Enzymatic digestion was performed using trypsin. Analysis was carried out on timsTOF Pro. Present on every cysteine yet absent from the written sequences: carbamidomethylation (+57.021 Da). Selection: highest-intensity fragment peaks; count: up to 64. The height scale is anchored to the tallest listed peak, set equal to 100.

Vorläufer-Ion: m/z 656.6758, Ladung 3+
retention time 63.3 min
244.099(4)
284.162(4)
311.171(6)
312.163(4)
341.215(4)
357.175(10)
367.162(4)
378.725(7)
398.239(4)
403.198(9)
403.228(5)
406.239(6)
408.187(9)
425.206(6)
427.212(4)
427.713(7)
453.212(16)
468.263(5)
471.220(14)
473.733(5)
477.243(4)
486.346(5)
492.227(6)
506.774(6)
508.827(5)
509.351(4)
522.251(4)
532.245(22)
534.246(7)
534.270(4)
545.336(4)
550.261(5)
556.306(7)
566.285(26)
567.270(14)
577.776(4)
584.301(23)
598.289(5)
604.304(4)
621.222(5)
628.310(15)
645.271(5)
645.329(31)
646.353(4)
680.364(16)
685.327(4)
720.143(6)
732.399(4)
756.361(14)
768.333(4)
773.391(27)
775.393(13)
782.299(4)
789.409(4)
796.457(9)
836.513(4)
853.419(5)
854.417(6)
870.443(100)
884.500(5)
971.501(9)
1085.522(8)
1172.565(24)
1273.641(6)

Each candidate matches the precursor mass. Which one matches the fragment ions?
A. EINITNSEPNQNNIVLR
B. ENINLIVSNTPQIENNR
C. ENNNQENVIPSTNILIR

B
Matched b and y ions stand at 1 for A, 12 for B and 0 for C.

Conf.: very strong
Labelled peaks: 870.443 y7, 645.329 y5, 773.391 y6, 566.285 b5-H2O, 1172.565 y10, 584.301 b5, 532.245 y4, 453.212 b4-H2O, 680.364 b6-NH3, 628.310 y5-NH3, 471.220 b4, 567.270 b5-NH3, 756.361 y6-NH3, 357.175 b3, 796.457 b7, 403.198 y3, 971.501 y8, 1085.522 y9, 556.306 a5, 853.419 y7-NH3, 534.270 y9-H2O++, 427.212 y7-NH3++, 577.776 y10-H2O++, 341.215 int INL, 477.243 y8-H2O++